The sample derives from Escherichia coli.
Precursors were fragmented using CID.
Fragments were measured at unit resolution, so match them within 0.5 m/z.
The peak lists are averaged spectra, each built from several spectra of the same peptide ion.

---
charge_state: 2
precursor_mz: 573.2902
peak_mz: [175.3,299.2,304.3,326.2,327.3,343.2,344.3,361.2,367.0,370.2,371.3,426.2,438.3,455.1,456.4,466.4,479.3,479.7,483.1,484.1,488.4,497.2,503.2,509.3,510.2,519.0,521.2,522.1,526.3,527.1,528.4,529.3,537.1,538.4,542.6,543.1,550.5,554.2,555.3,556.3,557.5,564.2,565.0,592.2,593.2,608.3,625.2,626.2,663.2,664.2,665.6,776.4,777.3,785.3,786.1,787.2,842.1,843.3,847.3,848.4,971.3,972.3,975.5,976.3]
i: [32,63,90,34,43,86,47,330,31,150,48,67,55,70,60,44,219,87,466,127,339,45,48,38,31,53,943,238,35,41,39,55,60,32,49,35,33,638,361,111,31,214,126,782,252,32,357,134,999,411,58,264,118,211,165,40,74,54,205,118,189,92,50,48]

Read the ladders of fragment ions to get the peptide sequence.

Precursor neutral mass is 1144.566 Da (m/z 573.2902, charge state 2+).

Reading from the C-terminal end, the y series starts at water plus a proton (19.018):
y2 304.3: +285.3 = tentatively E + R, or V + W, order unknown
y3 361.2: +56.9 = G
y? 521.2: +160.0 = tentatively C + G, order unknown
y? 592.2: +71.0 = A
y? 663.2: +71.0 = A
y? 776.4: +113.2 = L/I
y? 847.3: +70.9 = A
y? 975.5: +128.2 = K/Q
Last y ion to whole peptide (MH+): 170.1 = tentatively A + V, or G + L/I, order unknown

b series, N-terminal residue first, counted from a proton (1.007):
b? 299.2: +298.2 = a gap (residues unknown)
b? 370.2: +71.0 = A
b? 483.1: +112.9 = L/I
b? 554.2: +71.1 = A
b? 625.2: +71.0 = A
b? 785.3: +160.1 = tentatively C + G, order unknown
b? 971.3: +186.0 = tentatively W, or A + D, or E + G, or S + V, order unknown
From the end of the b ladder to the whole peptide (MH+, less water): 156.3 = R

Between the cleavages of b 971.3 and y 304.3, by the precursor mass: 129.0 = E

What the steps support is [170.1 Da](K/Q)ALAA[160.1 Da]GER; they leave the rest open. L is written for L/I.

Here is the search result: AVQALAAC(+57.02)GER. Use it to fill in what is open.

The gap of 170.1 is AV, calculated 170.106.
The gap of 160.1 is C(+57.02), calculated 160.031.
The whole peptide comes to 1144.566 Da, against 1144.566 measured.

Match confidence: 99%
Peak labels:
663.2  y(6)
521.2  y(4)
592.2  y(5)
554.2  b(6)
483.1  b(5)
664.2  y(6) isotope
625.2  b(7)
488.4  y(9)++
361.2  y(3)
776.4  y(7)
593.2  y(5) isotope
522.1  y(4) isotope
479.3  y(9)-H2O++
564.2  precursor-H2O++
785.3  b(8)
847.3  y(8)
971.3  b(10)
370.2  b(4)
626.2  b(7) isotope
484.1  b(5) isotope
777.3  y(7) isotope
848.4  y(8) isotope
972.3  b(10) isotope
304.3  y(2)
343.2  y(3)-H2O
299.2  b(3)
975.5  y(9)
503.2  y(4)-H2O
371.3  b(4) isotope
526.3  a(6)
608.3  b(7)-NH3